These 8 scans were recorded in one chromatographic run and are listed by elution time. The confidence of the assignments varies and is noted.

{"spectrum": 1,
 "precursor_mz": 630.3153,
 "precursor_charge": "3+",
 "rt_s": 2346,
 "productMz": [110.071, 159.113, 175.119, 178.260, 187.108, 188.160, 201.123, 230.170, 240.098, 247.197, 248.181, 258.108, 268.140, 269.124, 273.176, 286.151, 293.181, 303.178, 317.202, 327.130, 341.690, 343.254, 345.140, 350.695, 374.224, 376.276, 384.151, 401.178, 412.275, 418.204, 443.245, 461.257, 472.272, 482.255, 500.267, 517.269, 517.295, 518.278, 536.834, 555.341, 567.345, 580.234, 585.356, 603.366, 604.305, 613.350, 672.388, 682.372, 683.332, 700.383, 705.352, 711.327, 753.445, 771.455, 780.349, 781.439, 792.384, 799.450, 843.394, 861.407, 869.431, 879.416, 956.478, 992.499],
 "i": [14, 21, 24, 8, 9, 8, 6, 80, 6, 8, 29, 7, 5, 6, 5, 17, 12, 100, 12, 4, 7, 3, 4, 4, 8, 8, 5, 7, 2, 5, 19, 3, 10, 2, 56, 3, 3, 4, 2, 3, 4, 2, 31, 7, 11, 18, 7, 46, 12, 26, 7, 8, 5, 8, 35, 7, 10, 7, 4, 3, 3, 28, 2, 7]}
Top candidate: [TMT6plex]-SGS[Phospho]GISVISSTSVDQR 98%
PTMs: a TMT 6/10/11-plex tag on the N-terminus and phosphorylation on S3
Elemental formula: C71[13C]4H131N21[15N]O32P
Mass error: +5.2 ppm
Peak labels: 303.18 y2, 230.17 tag ion, 500.27 b4-H3PO4, 780.35 b6-H2O, 879.42 y8, 700.38 b6-H3PO4, 175.12 y1, 159.11 internal SV-CO, 443.25 b3-H3PO4, 613.35 b5-H3PO4, 286.15 y2-NH3, 683.33 a5, 317.20 b1, 604.31 y5, 792.38 y7, 187.11 internal SV, 374.22 b2, 711.33 b5, 705.35 y6, 401.18 y3-NH3, 799.45 b7-H3PO4, 992.50 y9, 201.12 internal IS, 418.20 y3, 861.41 y8-H2O, 517.27 y4, 580.23 b4-H2O

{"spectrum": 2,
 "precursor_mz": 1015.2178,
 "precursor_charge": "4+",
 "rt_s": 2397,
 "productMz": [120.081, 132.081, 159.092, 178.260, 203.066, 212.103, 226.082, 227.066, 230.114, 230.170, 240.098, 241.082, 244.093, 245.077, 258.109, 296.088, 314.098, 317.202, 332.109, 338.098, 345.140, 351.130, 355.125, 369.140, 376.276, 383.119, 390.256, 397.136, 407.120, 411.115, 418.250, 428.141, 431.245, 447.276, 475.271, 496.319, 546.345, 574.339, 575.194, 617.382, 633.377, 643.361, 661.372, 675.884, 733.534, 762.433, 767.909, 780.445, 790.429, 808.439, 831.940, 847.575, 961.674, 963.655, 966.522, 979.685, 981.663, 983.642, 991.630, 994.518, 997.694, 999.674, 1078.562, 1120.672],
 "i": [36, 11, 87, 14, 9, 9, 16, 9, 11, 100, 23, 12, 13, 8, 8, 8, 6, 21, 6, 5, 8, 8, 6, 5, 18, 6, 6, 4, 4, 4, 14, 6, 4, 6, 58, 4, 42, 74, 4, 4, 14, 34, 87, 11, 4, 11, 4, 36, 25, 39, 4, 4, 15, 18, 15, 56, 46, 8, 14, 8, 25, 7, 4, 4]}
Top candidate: [TMT6plex]-STGVSFWTQDSDENEQEQQS[Phospho]DTEEGSNK[TMT6plex]K[TMT6plex] 90%
PTMs: a TMT 6/10/11-plex tag on the N-terminus, phosphorylation on S20, a TMT 6/10/11-plex tag on K28 and a TMT 6/10/11-plex tag on K29
Elemental formula: C157[13C]12H261N41[15N]3O69P
Mass error: +2.5 ppm
Peak labels: 230.17 tag ion, 159.09 Imm-W, 661.37 b5, 574.34 b4, 475.27 b3, 546.35 a4, 808.44 b6, 780.45 a6, 120.08 Imm-F, 643.36 b5-H2O, 790.43 b6-H2O, 240.10 internal EQ-H2O, 317.20 b1, 376.28 y1, 966.52 a7, 633.38 a5, 418.25 b2, 991.63 y5, 244.09 internal QD, 675.88 y8^2, 230.11 internal TQ, 212.10 internal TQ-H2O, 227.07 internal DE-H2O, 203.07 internal DS, 258.11 internal EQ, 994.52 b7, 245.08 internal DE, 345.14 internal TQD, 390.26 a2, 447.28 a3, 314.10 internal SDE-H2O, 332.11 internal SDE, 496.32 y5^2, 733.53 y2, 847.58 y3, 767.91 y10-H3PO4^2, 1120.67 y6, 831.94 y11-H3PO4^2

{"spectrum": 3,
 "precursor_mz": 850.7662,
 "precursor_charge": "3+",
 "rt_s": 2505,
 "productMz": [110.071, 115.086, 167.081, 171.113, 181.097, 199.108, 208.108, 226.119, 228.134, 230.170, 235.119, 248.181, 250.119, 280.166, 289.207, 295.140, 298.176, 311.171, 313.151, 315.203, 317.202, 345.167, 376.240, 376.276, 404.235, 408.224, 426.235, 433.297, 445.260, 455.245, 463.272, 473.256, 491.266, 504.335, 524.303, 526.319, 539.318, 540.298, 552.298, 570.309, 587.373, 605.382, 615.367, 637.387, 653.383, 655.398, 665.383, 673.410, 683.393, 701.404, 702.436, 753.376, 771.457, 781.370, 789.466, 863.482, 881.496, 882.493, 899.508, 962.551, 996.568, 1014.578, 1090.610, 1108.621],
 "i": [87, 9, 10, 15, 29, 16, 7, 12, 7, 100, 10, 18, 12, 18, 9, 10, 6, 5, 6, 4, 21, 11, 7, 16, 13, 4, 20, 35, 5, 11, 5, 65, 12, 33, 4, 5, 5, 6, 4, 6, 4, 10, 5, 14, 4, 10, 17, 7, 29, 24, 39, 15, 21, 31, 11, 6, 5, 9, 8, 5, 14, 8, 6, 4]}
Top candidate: [TMT6plex]-SSS[Phospho]PLPTVQLHPQS[Phospho]PTAGK[TMT6plex] 70% or [TMT6plex]-SSSPLPT[Phospho]VQLHPQS[Phospho]PTAGK[TMT6plex] 30%
Positional isomers that this scan does not fully resolve.
Peak labels, taking the likeliest candidate: 230.17 tag ion, 110.07 Imm-H, 473.26 b3-H3PO4, 702.44 y5, 433.30 y2, 504.34 y3, 781.37 b5, 181.10 internal PT-H2O, 683.39 b5-H3PO4, 317.20 b1, 771.46 y6-H3PO4, 426.24 internal PTVQ, 280.17 internal PTV-H2O, 199.11 internal PT, 376.28 y1, 171.11 internal PT-CO, 753.38 a5, 996.57 y8-H3PO4, 404.24 b2, 226.12 internal PQ, 605.38 y4, 235.12 internal HP, 289.21 a1, 899.51 y7-H3PO4, 376.24 a2, 228.13 internal VQ, 570.31 b4-H3PO4, 298.18 internal PTV, 881.50 b7-H3PO4, 539.32 internal PTVQL, 1108.62 b9-H3PO4, 587.37 y4-H2O

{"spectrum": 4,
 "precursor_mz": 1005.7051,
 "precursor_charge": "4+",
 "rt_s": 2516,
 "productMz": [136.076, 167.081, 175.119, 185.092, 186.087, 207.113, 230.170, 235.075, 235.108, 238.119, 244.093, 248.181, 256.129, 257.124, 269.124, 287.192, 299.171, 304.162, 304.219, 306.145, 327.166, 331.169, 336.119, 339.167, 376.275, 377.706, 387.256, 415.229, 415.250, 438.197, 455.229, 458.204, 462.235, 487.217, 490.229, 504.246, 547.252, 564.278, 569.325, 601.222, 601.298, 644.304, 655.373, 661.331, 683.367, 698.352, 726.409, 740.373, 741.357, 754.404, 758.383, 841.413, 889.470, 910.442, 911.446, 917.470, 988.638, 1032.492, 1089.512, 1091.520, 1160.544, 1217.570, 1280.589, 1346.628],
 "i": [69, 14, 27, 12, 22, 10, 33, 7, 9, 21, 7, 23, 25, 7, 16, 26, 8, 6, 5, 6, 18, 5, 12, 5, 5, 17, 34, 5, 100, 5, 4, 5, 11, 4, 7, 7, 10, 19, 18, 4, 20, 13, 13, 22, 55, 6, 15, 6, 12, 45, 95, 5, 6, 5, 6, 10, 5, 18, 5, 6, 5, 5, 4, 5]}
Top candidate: [TMT6plex]-GQPGNAYDGAGQPSAAYLSM[Oxidation]SQGAVANANST[Phospho]PPPYER 70% or [TMT6plex]-GQPGNAYDGAGQPSAAYLSM[Oxidation]SQGAVANANS[Phospho]TPPPYER 10%
Positional isomers that this scan does not fully resolve.
Peak labels, taking the likeliest candidate: 415.25 b2, 758.38 y6, 136.08 Imm-Y, 683.37 b5, 754.40 b6, 387.26 a2, 230.17 tag ion, 175.12 y1, 287.19 b1, 256.13 internal PSA, 661.33 y5, 186.09 internal NA, 238.12 internal PSA-H2O, 564.28 y4, 569.33 b4, 327.17 internal PSAA, 1032.49 b8, 269.12 internal PGN, 726.41 a6, 167.08 internal PS-H2O, 644.30 y5-NH3, 655.37 a5, 741.36 y6-NH3, 336.12 internal YDG, 185.09 internal PS, 207.11 internal AY-CO, 917.47 b7, 547.25 y4-NH3, 235.11 internal AY, 299.17 internal GAVA, 490.23 internal PSAAY, 244.09 internal DGA, 257.12 internal AGQ, 235.08 internal SM[Oxidation], 304.16 y2, 889.47 a7, 740.37 y6-H2O, 306.15 internal AAY, 331.17 y5^2, 1089.51 b9, 841.41 y7-H3PO4, 1160.54 b10, 1217.57 b11, 455.23 internal PPPY, 487.22 internal PPYE

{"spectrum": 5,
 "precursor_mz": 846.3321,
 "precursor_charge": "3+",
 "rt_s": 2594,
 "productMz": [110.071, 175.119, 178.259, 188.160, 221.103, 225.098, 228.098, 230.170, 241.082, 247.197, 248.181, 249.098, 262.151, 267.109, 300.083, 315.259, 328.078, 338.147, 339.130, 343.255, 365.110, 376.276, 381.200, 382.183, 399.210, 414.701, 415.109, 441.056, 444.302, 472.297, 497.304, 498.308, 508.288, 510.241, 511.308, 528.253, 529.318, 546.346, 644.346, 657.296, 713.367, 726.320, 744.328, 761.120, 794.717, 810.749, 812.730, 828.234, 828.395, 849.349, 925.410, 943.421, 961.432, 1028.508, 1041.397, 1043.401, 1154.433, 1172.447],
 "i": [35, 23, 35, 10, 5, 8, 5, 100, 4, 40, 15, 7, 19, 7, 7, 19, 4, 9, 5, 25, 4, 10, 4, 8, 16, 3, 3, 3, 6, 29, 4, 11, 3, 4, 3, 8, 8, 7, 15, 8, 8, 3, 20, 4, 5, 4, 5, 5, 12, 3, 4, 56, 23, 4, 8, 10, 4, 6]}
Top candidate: [TMT6plex]-LEGDS[Phospho]DDLLEDS[Phospho]DSEEHSR 98%
PTMs: a TMT 6/10/11-plex tag on the N-terminus, phosphorylation on S5 and phosphorylation on S12
Elemental formula: C92[13C]4H152N25[15N]O50P2
Mass error: +0.6 ppm
Peak labels: 230.17 tag ion, 943.42 b7-H3PO4, 110.07 Imm-H, 472.30 b2, 343.26 b1, 175.12 y1, 744.33 y6, 315.26 a1, 262.15 y2, 399.21 y3, 644.35 b4, 828.40 b6-H3PO4, 1043.40 y9-H3PO4, 713.37 b5-H3PO4, 529.32 b3, 382.18 y3-NH3, 528.25 y4, 1041.40 b7, 657.30 y5, 225.10 internal HS, 249.10 internal EH-H2O, 267.11 internal EH, 444.30 a2, 1172.45 y10-H3PO4, 510.24 y4-H2O, 381.20 y3-H2O, 726.32 y6-H2O, 511.31 b3-H2O

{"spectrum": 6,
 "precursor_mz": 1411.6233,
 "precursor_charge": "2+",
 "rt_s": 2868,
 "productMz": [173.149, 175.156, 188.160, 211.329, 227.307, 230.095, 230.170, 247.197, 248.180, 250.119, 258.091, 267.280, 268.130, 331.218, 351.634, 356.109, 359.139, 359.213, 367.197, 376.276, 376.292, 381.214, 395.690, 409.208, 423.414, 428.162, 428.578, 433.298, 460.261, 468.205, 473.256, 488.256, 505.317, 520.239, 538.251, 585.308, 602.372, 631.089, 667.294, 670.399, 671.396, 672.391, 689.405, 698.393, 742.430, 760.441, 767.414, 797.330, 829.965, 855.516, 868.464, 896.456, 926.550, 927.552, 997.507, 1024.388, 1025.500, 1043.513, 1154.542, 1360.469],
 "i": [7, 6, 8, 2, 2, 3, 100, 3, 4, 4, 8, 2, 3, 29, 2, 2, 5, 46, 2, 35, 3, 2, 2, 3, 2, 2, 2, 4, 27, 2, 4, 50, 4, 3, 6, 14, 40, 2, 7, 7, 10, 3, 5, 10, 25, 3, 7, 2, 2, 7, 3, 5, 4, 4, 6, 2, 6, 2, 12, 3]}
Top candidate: [TMT6plex]-EEPLS[Phospho]EEEPC[Carbamidomethyl]TSTAIAS[Phospho]PEK[TMT6plex] 80% or [TMT6plex]-EEPLSEEEPC[Carbamidomethyl]TS[Phospho]TAIAS[Phospho]PEK[TMT6plex] 5% or [TMT6plex]-EEPLSEEEPC[Carbamidomethyl]T[Phospho]STAIAS[Phospho]PEK[TMT6plex] 5%
Positional isomers that this scan does not fully resolve.
Peak labels, taking the likeliest candidate: 230.17 tag ion, 488.26 b2, 359.21 b1, 602.37 y3, 376.28 y1, 331.22 a1, 460.26 a2, 742.43 y5-H3PO4, 585.31 b3, 1154.54 b8-H3PO4, 671.40 y4-H3PO4, 698.39 b4, 258.09 internal PC[Carbamidomethyl], 767.41 b5-H3PO4, 670.40 a4, 855.52 y6-H3PO4, 1025.50 b7-H3PO4, 896.46 b6-H3PO4, 359.14 internal PC[Carbamidomethyl]T, 927.55 y7-H3PO4 isotope, 505.32 y2, 926.55 y7-H3PO4, 230.10 internal PC[Carbamidomethyl]-CO

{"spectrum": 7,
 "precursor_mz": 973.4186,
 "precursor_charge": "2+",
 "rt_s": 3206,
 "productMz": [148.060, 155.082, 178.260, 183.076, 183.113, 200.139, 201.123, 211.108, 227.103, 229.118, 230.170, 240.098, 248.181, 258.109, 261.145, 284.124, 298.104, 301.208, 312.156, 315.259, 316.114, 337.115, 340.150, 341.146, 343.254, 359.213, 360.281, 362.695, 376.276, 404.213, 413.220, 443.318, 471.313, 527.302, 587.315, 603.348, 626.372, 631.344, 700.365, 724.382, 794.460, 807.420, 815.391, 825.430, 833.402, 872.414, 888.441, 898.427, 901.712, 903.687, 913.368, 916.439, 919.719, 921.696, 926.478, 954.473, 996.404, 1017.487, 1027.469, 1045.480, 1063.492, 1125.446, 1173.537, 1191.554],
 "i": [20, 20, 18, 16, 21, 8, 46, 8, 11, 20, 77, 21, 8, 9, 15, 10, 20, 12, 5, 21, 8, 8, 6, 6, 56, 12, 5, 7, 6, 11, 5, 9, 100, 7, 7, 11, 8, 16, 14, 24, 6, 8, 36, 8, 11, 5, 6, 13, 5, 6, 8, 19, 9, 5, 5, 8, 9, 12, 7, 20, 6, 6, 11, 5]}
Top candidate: [TMT6plex]-LQC[Carbamidomethyl]S[Phospho]DTEQVEADLE 98%
PTMs: a TMT 6/10/11-plex tag on the N-terminus, carbamidomethylation on C3 and phosphorylation on S4
Elemental formula: C73[13C]4H126N18[15N]O35PS
Mass error: -0.0 ppm
Peak labels: 471.31 b2, 230.17 tag ion, 343.25 b1, 815.39 b5-H3PO4, 315.26 a1, 1045.48 b7-H3PO4, 298.10 internal EAD-H2O, 148.06 y1, 916.44 b6-H3PO4, 631.34 b3, 261.15 y2, 700.37 b4-H3PO4, 1173.54 b8-H3PO4, 603.35 a3, 996.40 b6-H2O, 443.32 a2, 316.11 internal EAD, 913.37 b5, 1125.45 b7-H2O

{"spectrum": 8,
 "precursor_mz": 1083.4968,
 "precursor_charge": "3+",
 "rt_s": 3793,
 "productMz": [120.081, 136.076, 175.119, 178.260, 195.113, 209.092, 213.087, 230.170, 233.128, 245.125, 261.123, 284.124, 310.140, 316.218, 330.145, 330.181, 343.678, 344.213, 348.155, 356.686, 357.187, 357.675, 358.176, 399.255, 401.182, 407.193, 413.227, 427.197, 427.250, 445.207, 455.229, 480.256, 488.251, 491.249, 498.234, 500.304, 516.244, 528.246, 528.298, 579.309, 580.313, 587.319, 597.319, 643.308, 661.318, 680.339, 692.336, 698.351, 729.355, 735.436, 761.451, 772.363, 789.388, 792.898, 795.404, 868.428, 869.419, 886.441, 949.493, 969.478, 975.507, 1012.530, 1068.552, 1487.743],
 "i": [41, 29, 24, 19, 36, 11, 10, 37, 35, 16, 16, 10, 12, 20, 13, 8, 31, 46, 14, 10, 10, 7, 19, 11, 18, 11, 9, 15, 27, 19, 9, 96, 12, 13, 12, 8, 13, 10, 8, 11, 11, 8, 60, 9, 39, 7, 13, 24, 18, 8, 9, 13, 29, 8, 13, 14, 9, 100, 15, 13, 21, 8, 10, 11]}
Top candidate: [TMT6plex]-NM[Oxidation]TS[Phospho]PIADFPAPPPYSAVT[Phospho]PPPDAFSR 55% or [TMT6plex]-NM[Oxidation]TSPIADFPAPPPY[Phospho]SAVT[Phospho]PPPDAFSR 15% or [TMT6plex]-NM[Oxidation]TSPIADFPAPPPYS[Phospho]AVT[Phospho]PPPDAFSR 10% or [TMT6plex]-NM[Oxidation]T[Phospho]SPIADFPAPPPYSAVT[Phospho]PPPDAFSR 5%
Positional isomers that this scan does not fully resolve.
Peak labels, taking the likeliest candidate: 886.44 y8, 480.26 y4, 344.21 b1, 120.08 Imm-F, 661.32 b4-H3PO4, 230.17 tag ion, 195.11 internal PP, 233.13 internal PY-CO, 789.39 y7, 136.08 Imm-Y, 427.25 b2-CH4SO, 175.12 y1, 316.22 a1, 358.18 internal PPY, 445.21 internal PPYS, 245.13 y2-NH3, 261.12 internal PY, 868.43 y8-H2O, 348.16 internal PYS, 330.15 internal PYS-H2O, 772.36 y7-NH3, 969.48 y9-H3PO4, 491.25 b2, 516.24 internal PPYSA, 692.34 y6, 310.14 internal PPD, 407.19 internal PPPD, 284.12 internal PDA, 528.25 internal PPDAF, 213.09 internal PD, 1068.55 y10-H3PO4, 869.42 y8-NH3, 455.23 internal PPPY, 528.30 b3-CH4SO

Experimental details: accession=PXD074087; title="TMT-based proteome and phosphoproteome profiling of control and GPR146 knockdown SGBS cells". This sample is of Homo sapiens origin. The study asks how the orphan receptor GPR146 shapes protein abundance and phosphorylation signalling in human SGBS preadipocytes. Control and GPR146 knockdown cells (three replicates each) were multiplexed with TMT6plex and analysed as total proteome input and as TiO2-enriched phosphopeptides, each fractionated by high-pH reversed phase. Experimental condition: strain: SGBS; material: preadipocyte cells; extract: TiO2-enriched phosphopeptides; multiplexed conditions: control and GPR146 knockdown, 3 replicates each. For digestion, trypsin was used. Data were collected with HCD fragmentation on Orbitrap Fusion Lumos.